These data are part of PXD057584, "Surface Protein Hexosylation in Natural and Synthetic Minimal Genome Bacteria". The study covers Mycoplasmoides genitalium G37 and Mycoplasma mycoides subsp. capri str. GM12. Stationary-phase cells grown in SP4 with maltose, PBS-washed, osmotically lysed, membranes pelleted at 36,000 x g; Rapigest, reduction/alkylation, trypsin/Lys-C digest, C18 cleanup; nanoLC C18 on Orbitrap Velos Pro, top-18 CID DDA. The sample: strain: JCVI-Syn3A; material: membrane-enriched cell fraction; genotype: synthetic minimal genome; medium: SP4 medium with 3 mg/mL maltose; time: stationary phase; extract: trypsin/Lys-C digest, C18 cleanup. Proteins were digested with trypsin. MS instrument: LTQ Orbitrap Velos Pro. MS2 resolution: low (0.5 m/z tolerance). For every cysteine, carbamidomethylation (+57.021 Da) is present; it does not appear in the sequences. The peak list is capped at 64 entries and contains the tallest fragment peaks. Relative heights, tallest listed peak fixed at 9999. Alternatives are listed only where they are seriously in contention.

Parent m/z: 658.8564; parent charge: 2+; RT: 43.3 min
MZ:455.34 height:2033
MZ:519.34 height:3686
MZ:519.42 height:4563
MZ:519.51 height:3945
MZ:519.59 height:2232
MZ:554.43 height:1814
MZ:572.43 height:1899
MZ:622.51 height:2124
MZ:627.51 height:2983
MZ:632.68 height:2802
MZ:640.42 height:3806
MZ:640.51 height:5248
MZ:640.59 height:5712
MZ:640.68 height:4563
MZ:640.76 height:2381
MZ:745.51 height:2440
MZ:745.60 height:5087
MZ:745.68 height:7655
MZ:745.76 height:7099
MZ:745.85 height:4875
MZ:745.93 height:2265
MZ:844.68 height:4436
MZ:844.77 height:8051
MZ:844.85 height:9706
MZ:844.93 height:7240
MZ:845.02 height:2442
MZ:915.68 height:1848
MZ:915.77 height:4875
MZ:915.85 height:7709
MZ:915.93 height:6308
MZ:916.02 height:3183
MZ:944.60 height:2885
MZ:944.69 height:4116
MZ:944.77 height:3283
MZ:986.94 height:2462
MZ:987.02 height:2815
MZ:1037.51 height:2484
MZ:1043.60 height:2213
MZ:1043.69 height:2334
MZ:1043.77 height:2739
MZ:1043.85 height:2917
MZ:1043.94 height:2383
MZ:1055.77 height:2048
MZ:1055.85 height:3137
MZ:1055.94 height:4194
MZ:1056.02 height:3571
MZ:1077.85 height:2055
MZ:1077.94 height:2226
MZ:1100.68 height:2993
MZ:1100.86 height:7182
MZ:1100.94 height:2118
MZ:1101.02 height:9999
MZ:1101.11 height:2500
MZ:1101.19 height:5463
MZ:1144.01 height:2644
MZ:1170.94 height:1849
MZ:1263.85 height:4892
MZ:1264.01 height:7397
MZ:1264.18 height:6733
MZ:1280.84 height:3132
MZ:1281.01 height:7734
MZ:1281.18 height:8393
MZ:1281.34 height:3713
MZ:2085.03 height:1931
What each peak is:
* 519.42 = y4+
* 632.68 = y5+ +I
* 745.68 = y6+ +L
* 844.85 = y7+ +V
* 915.85 = y8+ +A
* 987.02 = y9+ +A
* 1101.02 = y10+ +N
* 572.43 = b6+
* 1055.94 = b10+
* 1170.94 = b11+ +D
* 455.34 = b5-H2O+
* 554.43 = b6-H2O+
Potential peptides:
1. SENAAVLIKEDK | 90%
Modifications: none | Formula: C56H97N15O21 | Theoretical neutral mass: 1315.6983 Da | Precursor error: -0.1 ppm | Intensity explained: 22% | Backbone bonds with an ion: 9 of 11 | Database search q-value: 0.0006 | Neutral mass: 1315.698 Da | Order not shown by the fragments: S1-E2, K9-E10